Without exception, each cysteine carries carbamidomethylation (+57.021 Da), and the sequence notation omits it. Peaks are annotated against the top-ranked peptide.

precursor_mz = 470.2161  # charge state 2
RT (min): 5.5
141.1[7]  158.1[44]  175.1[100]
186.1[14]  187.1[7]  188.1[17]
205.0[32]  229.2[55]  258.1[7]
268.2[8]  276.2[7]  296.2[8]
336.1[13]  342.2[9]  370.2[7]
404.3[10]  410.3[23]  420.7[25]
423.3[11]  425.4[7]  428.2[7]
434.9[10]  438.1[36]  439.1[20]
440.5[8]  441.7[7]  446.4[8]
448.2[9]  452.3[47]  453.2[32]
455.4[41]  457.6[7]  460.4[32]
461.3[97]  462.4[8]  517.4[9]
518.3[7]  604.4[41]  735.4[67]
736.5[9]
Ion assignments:
- prec-H2O(2+), 461.3
- y6, 735.4
- y5, 604.4
- b2, 205.0
- b2-NH3, 188.1
- b3, 336.1
- b4, 423.3
- y3, 404.3
- y4, 517.4
- y6 13C, 736.5
- y2, 276.2
First choice: GM[Oxidation]MSIQEK - 99%
Precursor error: -2.7 ppm; Bond coverage: 5 of 7; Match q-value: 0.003; Protein match: Uncharacterized protein (TB927.1.1200, Q4GZ99); Location: 192-199; Precursor neutral mass: 938.418 Da; Order not shown by the fragments: G1-M2, E7-K8

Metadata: Organism: Trypanosoma brucei brucei TREU927. The sample: strain: TREU927; material: affinity-purified mitoribosomal small subunit assembly intermediate. The protease here was trypsin. For these measurements the instrument was LTQ Orbitrap Elite. The fragment scans are low resolution (about ±0.5 m/z).